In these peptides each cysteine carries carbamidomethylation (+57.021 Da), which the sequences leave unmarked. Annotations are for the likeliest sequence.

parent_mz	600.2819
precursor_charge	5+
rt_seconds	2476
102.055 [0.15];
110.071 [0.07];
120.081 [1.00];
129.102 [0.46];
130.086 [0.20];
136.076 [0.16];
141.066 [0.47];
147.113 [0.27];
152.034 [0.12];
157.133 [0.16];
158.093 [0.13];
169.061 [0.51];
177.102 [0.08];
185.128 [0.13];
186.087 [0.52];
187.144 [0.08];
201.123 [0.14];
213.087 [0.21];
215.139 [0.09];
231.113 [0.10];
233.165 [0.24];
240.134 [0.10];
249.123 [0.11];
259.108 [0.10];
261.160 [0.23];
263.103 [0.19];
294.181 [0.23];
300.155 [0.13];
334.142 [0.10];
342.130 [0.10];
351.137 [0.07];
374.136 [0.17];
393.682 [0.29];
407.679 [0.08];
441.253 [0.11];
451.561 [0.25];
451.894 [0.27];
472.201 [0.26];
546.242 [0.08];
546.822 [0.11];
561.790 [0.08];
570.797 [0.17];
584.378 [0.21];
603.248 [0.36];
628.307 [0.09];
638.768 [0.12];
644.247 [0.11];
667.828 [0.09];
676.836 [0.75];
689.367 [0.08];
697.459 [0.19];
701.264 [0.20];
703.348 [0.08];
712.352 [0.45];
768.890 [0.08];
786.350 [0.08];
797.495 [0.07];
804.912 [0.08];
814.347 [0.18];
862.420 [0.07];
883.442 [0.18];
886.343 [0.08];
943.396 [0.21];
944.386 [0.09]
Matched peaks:
147.113 → y1
294.181 → y2
441.253 → y3
689.367 → y5
883.442 → y7
570.797 → y9++
628.307 → y10++
676.836 → y11++
451.561 → y11+++
712.352 → y12++
768.890 → y13++
186.087 → b2
886.343 → b8
129.102 → y1-H2O
130.086 → y1-NH3
561.790 → y9-H2O++
667.828 → y11-H2O++
703.348 → y12-H2O++
169.061 → b2-NH3
158.093 → a2
157.133 → internal AI-CO
185.128 → internal AI
213.087 → internal PD
231.113 → internal TF-H2O
249.123 → internal TF
263.103 → internal FD
300.155 → internal GIE
334.142 → internal FDA
342.130 → internal PDE
644.247 → internal PDRCD
701.264 → internal PDRCDG
102.055 → imm. E
110.071 → imm. H
120.081 → imm. F
451.894 → y11+++ iso1
Assignment: ANPDRCDGIEFDAIAPDEKGHTFFFK
Match confidence: 0.90
Runners-up: -
PTMs: only the fixed ones | Formula: C134H193N35O42S | Calculated mass: 2996.3763 Da | Error: -1.1 ppm | Share of listed intensity explained: 63% | Backbone bonds with an ion: 12 of 25 | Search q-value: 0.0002 | Species: Salmo salar | Measured neutral mass: 2996.373 Da | Order taken from the database: A1-N2, P3-G8, I9-A13, E18-K19, G20-H21, T22-F23

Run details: The sample analysed here came from Salmo salar. Sample details: material: blood serum. The peptides result from digestion with trypsin. Fragmentation by HCD; spectra measured on Q Exactive.